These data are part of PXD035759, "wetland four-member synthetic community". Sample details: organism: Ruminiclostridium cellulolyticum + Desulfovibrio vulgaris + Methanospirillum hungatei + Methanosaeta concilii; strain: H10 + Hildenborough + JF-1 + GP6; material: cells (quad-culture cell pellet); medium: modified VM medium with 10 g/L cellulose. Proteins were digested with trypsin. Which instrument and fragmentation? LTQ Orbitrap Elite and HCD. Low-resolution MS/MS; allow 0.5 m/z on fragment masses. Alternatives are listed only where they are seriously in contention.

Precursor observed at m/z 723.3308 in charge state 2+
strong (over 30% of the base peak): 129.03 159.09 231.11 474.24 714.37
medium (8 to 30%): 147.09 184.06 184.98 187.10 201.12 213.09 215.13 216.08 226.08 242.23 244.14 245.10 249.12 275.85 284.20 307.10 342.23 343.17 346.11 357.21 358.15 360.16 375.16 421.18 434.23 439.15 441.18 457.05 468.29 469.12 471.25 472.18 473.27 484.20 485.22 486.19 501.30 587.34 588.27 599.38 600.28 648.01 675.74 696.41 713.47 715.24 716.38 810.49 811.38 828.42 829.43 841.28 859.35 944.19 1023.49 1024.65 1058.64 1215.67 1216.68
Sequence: GSGWNDLEIKDPD - 0.99
Chemical formula: C62H92N16O24 | Cleavages seen: 7 of 12 | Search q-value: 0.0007 | Source protein: cellulase (Ccel_1101, B8HZW0) | Taxon: Ruminiclostridium cellulolyticum | Observed mass: 1444.647 Da
Annotation:
mz,ion
231.11,y(2)+ +PD
346.11,y(3)+ +D
474.24,y(4)+ +K
587.34,y(5)+ +I
716.38,y(6)+ +E
829.43,y(7)+ +L
1058.64,y(9)+ +ND
859.35,b(8)+
1215.67,b(11)+ +IKD
213.09,y(2)-H2O+
184.06,b(3)-H2O+
484.20,b(5)-H2O+
841.28,b(8)-H2O+
360.16,a(4)+
714.37,parent-H2O++
159.09,immonium W
588.27,y(5)+ iso1
1216.68,b(11)+ iso1